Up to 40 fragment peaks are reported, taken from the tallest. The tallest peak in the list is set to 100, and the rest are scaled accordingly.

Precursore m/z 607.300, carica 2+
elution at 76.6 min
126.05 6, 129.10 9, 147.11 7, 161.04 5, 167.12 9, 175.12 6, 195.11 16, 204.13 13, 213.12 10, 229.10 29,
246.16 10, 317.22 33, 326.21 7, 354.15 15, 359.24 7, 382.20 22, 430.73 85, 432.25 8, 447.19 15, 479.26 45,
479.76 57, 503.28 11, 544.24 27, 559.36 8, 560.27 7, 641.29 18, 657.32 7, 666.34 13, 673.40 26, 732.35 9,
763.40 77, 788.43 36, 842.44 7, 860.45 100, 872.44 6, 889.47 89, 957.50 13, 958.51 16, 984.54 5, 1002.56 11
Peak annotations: y1 147.11 | y2 204.13 | y3 317.22 | y4 432.25 | y5 503.28 | y6 666.34 | y7 763.40 | y7++ 382.20 | y8 860.45 | y8++ 430.73 | y9 957.50 | y9++ 479.26 | b3 354.15 | y1-H2O 129.10 | y8-H2O 842.44 | a2 229.10 | internal PP-CO 167.12 | internal PP 195.11 | internal PYAD 447.19 | internal PPYAD 544.24 | internal PYADL 560.27 | internal PPPYAD 641.29 | internal PPYADL 657.32
Matches:
  C(pyrocam)IPPPYADLGK	75%
  anything else	25%
Precursor neutral mass: 1212.585 Da

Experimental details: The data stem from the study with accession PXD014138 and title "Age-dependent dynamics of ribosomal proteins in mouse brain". Derived from Mus musculus. Experimental condition: strain: CD-1 IGS. The enzyme used for digestion was trypsin. Instrument of acquisition: Orbitrap Fusion.